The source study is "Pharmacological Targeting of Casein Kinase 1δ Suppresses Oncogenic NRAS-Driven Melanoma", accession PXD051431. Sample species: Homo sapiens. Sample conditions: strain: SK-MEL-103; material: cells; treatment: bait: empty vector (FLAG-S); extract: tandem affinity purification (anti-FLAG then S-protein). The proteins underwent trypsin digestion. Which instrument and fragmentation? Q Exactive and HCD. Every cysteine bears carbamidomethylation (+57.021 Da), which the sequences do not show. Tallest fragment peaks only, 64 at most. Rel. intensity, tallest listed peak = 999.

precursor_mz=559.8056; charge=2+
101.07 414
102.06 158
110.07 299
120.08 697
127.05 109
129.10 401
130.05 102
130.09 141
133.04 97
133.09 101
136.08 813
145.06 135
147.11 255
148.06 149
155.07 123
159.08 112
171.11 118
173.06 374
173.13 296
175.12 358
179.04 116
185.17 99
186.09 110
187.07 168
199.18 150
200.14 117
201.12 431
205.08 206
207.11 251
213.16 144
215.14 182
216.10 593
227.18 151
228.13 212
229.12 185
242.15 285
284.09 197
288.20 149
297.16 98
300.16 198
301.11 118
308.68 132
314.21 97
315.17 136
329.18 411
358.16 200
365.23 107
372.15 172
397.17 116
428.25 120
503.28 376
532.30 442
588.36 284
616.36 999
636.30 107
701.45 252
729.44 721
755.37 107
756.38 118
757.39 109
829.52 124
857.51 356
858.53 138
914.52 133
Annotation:
205.08 y2+ +DA
503.28 b4+
616.36 b5+ +I
308.68 b5++
729.44 b6+ +L
365.23 b6++
857.51 b7+ +Q
914.52 b8+ +G
187.07 y2-H2O+
372.15 y4-H2O+
588.36 a5+
701.45 a6+
301.11 internal-QGD
101.07 immonium Q
120.08 immonium F
Best candidate: RAQFILQGDA
Certainty: 0.98
Other candidates: none
Modifications: none | Calculated mass: 1117.5880 Da | Precursor error: +7.7 ppm | Share of listed intensity explained: 34% | Bonds covered: 5 of 9 | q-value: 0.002 | Protein: Complement C3 (C3, Q2UVX4) | Location: 708-717 | Species: Bos taurus | Cleavage: one end was not made by the enzyme